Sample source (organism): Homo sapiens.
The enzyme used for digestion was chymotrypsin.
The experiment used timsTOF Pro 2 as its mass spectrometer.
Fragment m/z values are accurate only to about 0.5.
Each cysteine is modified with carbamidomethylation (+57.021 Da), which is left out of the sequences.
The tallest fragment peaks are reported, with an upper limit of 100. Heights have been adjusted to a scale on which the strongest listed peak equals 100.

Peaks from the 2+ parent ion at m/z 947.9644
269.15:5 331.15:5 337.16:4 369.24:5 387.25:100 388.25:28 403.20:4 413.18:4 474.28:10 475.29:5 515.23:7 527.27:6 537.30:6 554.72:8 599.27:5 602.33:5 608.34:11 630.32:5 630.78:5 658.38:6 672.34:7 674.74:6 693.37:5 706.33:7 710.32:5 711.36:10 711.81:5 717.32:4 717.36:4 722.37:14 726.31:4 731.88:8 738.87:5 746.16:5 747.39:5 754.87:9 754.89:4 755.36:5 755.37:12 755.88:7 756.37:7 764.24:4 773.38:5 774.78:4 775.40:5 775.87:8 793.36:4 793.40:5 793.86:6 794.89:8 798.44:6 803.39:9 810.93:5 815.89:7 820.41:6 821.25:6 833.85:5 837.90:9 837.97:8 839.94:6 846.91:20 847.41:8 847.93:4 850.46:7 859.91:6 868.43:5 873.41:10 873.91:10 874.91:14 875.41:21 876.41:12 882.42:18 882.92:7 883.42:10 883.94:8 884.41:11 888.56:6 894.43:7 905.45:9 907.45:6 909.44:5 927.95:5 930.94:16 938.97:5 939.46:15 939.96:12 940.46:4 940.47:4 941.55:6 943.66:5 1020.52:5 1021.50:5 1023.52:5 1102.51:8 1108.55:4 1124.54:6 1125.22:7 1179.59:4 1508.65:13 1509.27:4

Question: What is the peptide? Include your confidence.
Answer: AASGLHANANLSADQSPSAL (0.99)

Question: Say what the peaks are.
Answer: 387.25 [y4] | 388.25 [y4 isotope] | 875.41 [y9] | 846.91 [b18^2+] | 882.42 [b19^2+] | 722.37 [b8] | 1508.65 [b16] | 876.41 [y9 isotope] | 608.34 [b7] | 711.36 [b15^2+] | 474.28 [y5] | 754.87 [b16^2+] | 803.39 [b17^2+] | 1102.51 [y11] | 537.30 [b6] | 907.45 [b10] | 369.24 [y4-H2O] | 602.33 [y6] | 1020.52 [b11] | 269.15 [b4-H2O] | 775.40 [b9-H2O] | 793.40 [b9] | 717.32 [y7]